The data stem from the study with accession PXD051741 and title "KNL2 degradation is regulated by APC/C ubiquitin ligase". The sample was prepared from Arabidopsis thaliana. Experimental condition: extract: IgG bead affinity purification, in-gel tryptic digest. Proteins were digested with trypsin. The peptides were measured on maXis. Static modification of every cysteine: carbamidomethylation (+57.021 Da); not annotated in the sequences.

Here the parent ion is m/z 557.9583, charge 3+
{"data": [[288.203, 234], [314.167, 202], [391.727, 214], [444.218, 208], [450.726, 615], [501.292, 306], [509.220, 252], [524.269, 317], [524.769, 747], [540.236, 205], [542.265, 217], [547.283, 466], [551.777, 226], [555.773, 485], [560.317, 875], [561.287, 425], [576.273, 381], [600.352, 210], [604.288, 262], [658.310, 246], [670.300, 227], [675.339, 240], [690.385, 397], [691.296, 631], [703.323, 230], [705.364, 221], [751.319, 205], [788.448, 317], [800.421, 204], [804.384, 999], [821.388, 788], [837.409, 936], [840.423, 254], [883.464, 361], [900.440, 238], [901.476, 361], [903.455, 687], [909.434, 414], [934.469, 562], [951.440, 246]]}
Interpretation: HLIHVYAYQGSDLR (high, 90%)
Chemical formula: C76H114N22O21 | Theoretical neutral mass: 1670.8529 Da | Mass error: +0.1 ppm | Matched intensity: 19% | Bonds covered: 6 of 13 | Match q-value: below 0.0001 | Residues whose order the peaks leave open: H1-H4, A7-Y8, G10-D12, L13-R14
Peak labels: y2 = 288.203, y5 = 547.283, y6 = 675.339, y8 = 909.434, b4 = 501.292, b5 = 600.352, y6-NH3 = 658.310, y7-NH3 = 821.388